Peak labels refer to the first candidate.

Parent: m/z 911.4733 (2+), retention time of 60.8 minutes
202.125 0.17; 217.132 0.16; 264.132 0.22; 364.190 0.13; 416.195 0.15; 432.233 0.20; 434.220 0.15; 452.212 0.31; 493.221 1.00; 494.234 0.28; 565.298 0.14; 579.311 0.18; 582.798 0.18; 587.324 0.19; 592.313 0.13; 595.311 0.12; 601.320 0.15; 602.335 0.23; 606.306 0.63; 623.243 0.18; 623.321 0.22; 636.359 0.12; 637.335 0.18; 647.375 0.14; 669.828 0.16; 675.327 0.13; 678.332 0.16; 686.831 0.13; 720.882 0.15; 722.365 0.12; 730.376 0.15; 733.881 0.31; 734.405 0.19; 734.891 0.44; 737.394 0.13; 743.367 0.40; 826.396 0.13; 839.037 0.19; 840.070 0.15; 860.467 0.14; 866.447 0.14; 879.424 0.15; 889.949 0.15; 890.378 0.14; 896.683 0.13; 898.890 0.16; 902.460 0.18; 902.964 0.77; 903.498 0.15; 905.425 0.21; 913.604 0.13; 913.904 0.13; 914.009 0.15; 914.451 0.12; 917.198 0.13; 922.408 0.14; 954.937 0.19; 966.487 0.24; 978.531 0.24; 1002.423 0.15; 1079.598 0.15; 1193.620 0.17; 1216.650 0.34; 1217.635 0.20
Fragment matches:
y4: 452.212
b4: 493.221
b10^2+: 565.298
b5: 606.306
y14^2+: 733.881
b6: 743.367
b7-H2O: 826.396
prec-H2O^2+: 902.460
prec-NH3^2+: 902.964
y10: 978.531
y11: 1079.598
y12: 1216.650
Sequence: C[+39.9949]VIHIHTLATAAVSSMK
How sure: very low, 35%

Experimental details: Species of origin: Homo sapiens. The sample: material: esophagogastric junction tissue. The protein sample was treated with trypsin for digestion. Run on autoflex.